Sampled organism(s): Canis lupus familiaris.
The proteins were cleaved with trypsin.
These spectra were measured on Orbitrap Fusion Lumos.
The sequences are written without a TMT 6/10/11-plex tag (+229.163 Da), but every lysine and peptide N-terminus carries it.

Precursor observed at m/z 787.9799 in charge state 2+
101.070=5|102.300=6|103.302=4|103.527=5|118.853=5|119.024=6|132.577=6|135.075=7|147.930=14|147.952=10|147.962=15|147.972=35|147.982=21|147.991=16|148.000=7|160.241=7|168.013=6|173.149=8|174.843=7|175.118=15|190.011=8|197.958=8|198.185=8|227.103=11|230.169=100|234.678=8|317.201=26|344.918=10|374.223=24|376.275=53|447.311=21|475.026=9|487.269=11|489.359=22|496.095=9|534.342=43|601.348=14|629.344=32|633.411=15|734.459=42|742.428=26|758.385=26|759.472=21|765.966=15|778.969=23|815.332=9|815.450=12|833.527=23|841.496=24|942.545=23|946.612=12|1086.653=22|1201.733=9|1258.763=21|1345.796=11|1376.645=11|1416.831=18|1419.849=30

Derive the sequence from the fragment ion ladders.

Neutral mass 1573.945 Da (precursor m/z 787.9799, 2+).

The y series is read from the C-terminus and starts from water plus a proton (19.018):
y1 376.275: +357.257 = K(+229.16)
y2 447.311: +71.036 = A
y3 534.342: +87.031 = S
y4 633.411: +99.069 = V
y5 734.459: +101.048 = T
y6 833.527: +99.068 = V
y7 946.612: +113.085 = L/I
y ion 1201.733: +255.121 = a stretch that the mass alone does not identify
y ion 1258.763: +57.030 = G
Step from the final y ion to the whole peptide (MH+): 316.19 = S with the terminal +229.16

b fragments, read from the N-terminus, starting with one proton (1.007):
b1 317.201: +316.194 = S with the terminal +229.16
b2 374.223: +57.022 = G
b ion 629.344: +255.121 = a stretch that the mass alone does not identify
b ion 742.428: +113.084 = L/I
b ion 841.496: +99.068 = V
b ion 942.545: +101.049 = T

So far the sequence reads SG[255.121]LVTVSAK, with masses in place of the unread parts. Each L may be isoleucine.

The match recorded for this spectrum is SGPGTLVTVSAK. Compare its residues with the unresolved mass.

- PGT: calculated 255.122, observed 255.121
Its calculated mass is 1573.945 Da, and the precursor gives 1573.945.

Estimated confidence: secure
Ion assignments: y1 = 376.275, y2 = 447.311, y3 = 534.342, y4 = 633.411, y5 = 734.459, y6 = 833.527, y7 = 946.612, y10 = 1201.733, y11 = 1258.763, b1 = 317.201, b2 = 374.223, b5 = 629.344, b6 = 742.428, b7 = 841.496, b8 = 942.545, a5 = 601.348, p-H2O^2 = 778.969, tag ion = 230.169